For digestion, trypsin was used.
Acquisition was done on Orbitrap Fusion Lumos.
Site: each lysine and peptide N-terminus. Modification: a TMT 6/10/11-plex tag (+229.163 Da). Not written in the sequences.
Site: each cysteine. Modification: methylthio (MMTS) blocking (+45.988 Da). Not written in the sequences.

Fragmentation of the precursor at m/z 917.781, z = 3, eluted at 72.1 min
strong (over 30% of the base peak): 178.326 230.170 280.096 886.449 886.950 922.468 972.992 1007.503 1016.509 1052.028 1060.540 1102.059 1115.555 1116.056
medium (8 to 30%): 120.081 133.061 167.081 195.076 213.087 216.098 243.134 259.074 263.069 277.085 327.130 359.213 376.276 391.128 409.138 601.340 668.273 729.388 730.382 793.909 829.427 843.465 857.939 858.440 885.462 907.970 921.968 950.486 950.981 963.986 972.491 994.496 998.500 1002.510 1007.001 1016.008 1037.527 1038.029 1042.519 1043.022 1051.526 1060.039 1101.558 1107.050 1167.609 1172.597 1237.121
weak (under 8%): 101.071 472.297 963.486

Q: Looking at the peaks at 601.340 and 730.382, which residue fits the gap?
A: That is a gap of 129.042, so it matches glutamate (E) (residue mass 129.043).

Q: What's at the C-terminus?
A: N, that is, asparagine.

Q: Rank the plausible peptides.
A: ELEEISERLEEAGGATSAQIEM[+15.9949]N (99%)

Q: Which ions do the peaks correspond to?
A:
  1116.06 b19++ 13C
  922.47 b15++ 13C
  886.95 b14++ 13C
  1115.56 b19++
  1052.03 b18++ 13C
  230.17 cleaved tag
  1016.51 b17++ 13C
  1007.50 b17-NH3++
  280.10 y2
  972.99 b16++ 13C
  886.45 b14++
  921.97 b15++
  793.91 b11++
  972.49 b16++
  1016.01 b17++
  1007.00 b17-H2O++
  1043.02 b18-NH3++
  730.38 b4
  1051.53 b18++
  359.21 b1
  729.39 b10++
  858.44 b13++ 13C
  133.06 y1
  843.47 b5
  216.10 y2-CH4SO
  857.94 b13++
  391.13 y3-H2O
  601.34 b3
  963.99 b16-NH3++
  829.43 b12++
  1042.52 b18-H2O++
  409.14 y3
  263.07 y2-NH3
  1107.05 b19-NH3++
  101.07 imm. Q
  472.30 b2
  963.49 b16-H2O++

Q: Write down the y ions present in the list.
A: y1, y2 and y3.

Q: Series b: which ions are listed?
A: b1, b2, b3, b4, b5, b10, b11, b12, b13, b14, b15, b16, b17, b18 and b19.

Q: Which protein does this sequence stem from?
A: Myosin-2 (Myh2, G3UW82), residues 1149 to 1171 (shared; other genes: 2).

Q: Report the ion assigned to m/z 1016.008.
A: The signal at m/z 1016.008 corresponds to b17++, namely the first 17 residues (ELEEISERLEEAGGATS), charge 2+.